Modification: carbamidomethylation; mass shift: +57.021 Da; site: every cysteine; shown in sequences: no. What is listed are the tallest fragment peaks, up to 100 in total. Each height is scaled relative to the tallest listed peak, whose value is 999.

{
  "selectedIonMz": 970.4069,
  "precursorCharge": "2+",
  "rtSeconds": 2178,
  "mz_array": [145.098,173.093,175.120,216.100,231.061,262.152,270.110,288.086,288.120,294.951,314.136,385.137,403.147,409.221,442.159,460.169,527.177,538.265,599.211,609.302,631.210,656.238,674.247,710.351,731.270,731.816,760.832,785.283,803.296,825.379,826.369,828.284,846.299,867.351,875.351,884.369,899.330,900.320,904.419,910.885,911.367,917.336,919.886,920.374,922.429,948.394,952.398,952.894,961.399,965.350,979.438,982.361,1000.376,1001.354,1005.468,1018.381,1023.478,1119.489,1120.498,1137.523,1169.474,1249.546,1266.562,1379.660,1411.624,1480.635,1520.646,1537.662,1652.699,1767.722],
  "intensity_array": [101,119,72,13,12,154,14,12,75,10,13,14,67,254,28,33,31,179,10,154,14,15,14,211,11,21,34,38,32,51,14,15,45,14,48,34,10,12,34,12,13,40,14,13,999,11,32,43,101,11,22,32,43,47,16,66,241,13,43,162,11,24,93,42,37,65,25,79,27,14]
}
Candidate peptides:
1. [Acetyl]-ADDGCLENTPDTAEFSR (99%)
Modified residues: acetylation on the N-terminus
Elemental formula: C78H118N22O34S
Matched intensity: 79%
What each peak is:
int. TA-CO 145.098
int. TA 173.093
y1 175.120
int. NT 216.100
int. DD 231.061
y2 262.152
int. DTA-H2O 270.110
int. DDG 288.086
int. DTA 288.120
int. TPD 314.136
y3 409.221
y4 538.265
y5 609.302
b6-H2O 656.238
b6 674.247
y6 710.351
b7-H2O 785.283
b7 803.296
y7 825.379
b8-H2O 899.330
y8-H2O 904.419
b8 917.336
y8 922.429
p-H2O(2+) 961.399
b9-H2O 1000.376
b9-NH3 1001.354
y9-H2O 1005.468
b9 1018.381
y9 1023.478
y10-NH3 1120.498
y10 1137.523
y11-NH3 1249.546
y11 1266.562
y12 1379.660

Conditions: The sample is from Homo sapiens. Precursor fragmentation: HCD.